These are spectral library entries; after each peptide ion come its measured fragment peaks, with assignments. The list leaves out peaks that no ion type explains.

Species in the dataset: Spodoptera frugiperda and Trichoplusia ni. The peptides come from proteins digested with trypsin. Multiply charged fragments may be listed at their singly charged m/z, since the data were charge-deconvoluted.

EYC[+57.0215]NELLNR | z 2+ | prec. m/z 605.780
'918.448': 100 = y7
'901.425': 19 = y7-17
'758.416': 91 = y6
'741.395': 7 = y6-17
'678.222': 21 = b5-18
'644.376': 41 = y5
'626.368': 4 = y5-18
'515.329': 55 = y4
'459.727': 6 = y7^2
'435.135': 14 = b3-18
'402.247': 45 = y3
'385.222': 6 = y3-17
'289.161': 37 = y2
'275.105': 7 = b2-18
'265.118': 58 = a2
'244.094': 7 = int NE
'175.120': 22 = y1
'136.076': 18 = imm. Y
'133.043': 42 = imm. C(cam)
Confidence: almost certain

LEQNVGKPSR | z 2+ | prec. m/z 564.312
'1127.619': 100 = precursor
'885.491': 43 = y8
'868.457': 8 = y8-17
'757.435': 25 = y7
'740.413': 2 = y7-17
'643.390': 15 = y6
'584.306': 3 = b5
'555.309': 2 = precursor-18^2
'544.320': 42 = y5
'507.769': 11 = y9^2
'487.302': 2 = y4
'485.235': 7 = b4
'434.244': 6 = y8-18^2
'371.194': 3 = b3
'359.203': 23 = y3
'342.177': 5 = y3-17
'243.134': 10 = b2
'243.108': 5 = int QN
'215.138': 10 = a2
'186.123': 1 = int GK
'175.119': 5 = y1
Confidence: almost certain

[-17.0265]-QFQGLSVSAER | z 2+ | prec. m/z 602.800
'818.438': 33 = y8
'761.417': 6 = y7
'648.333': 100 = y6
'561.294': 7 = y5
'462.231': 26 = y4
'444.189': 47 = b4
'387.165': 34 = b3
'231.113': 5 = a2
'186.088': 5 = int QG
'175.119': 18 = y1
'158.093': 4 = y1-17
'120.081': 16 = imm. F
Confidence: almost certain

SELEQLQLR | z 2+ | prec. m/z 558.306
'1010.562': 3 = y8-18
'899.531': 70 = y7
'882.509': 4 = y7-17
'786.447': 78 = y6
'769.426': 8 = y6-17
'768.436': 8 = y6-18
'657.404': 70 = y5
'640.379': 13 = y5-17
'529.346': 38 = y4
'512.320': 3 = y4-17
'459.210': 2 = b4
'441.199': 2 = b4-18
'416.262': 24 = y3
'399.234': 7 = y3-17
'398.252': 2 = y3-18
'371.193': 9 = int LEQ
'370.209': 2 = int QLQ
'353.181': 7 = int LEQ-18
'330.166': 11 = b3
'312.155': 4 = b3-18
'302.172': 2 = a3
'288.203': 19 = y2
'271.176': 5 = y2-17
'258.108': 6 = int EQ
'243.134': 15 = int EL
'242.150': 7 = int QL
'240.098': 5 = int EQ-18
'225.123': 5 = int EL-18
'217.082': 100 = b2
'215.139': 20 = int EL-28
'214.155': 2 = int QL-28
'199.072': 4 = b2-18
'189.087': 76 = a2
'175.119': 33 = y1
'158.092': 5 = y1-17
Confidence: almost certain

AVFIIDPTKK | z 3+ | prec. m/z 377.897
'961.575': 2 = y8
'814.505': 15 = y7
'701.420': 54 = y6
'683.408': 3 = y6-18
'588.336': 26 = y5
'571.314': 2 = y5-17
'570.325': 3 = y5-18
'473.309': 100 = y4
'455.299': 14 = y4-18
'442.229': 4 = int DPTK
'427.219': 2 = int IDPT
'376.256': 10 = y3
'358.244': 2 = y3-18
'342.204': 2 = y6-18^2
'327.203': 22 = int PTK
'318.182': 6 = b3
'314.135': 6 = int DPT
'309.193': 3 = int PTK-18
'296.125': 2 = int DPT-18
'275.208': 17 = y2
'261.160': 15 = int FI
'257.198': 3 = y2-18
'247.144': 3 = int VF
'237.158': 5 = y4^2
'233.165': 66 = int FI-28
'230.150': 9 = int TK
'229.119': 3 = int ID
'228.153': 2 = y4-18^2
'227.176': 2 = int II
'219.149': 4 = int VF-28
'213.087': 1 = int DP
'212.140': 3 = int TK-18
'201.123': 2 = int ID-28
'199.181': 8 = int II-28
'199.108': 7 = int PT
'171.113': 18 = b2
'147.113': 4 = y1
'143.118': 71 = a2
'130.087': 2 = y1-17
'129.103': 17 = y1-18
'120.081': 61 = imm. F
Confidence: almost certain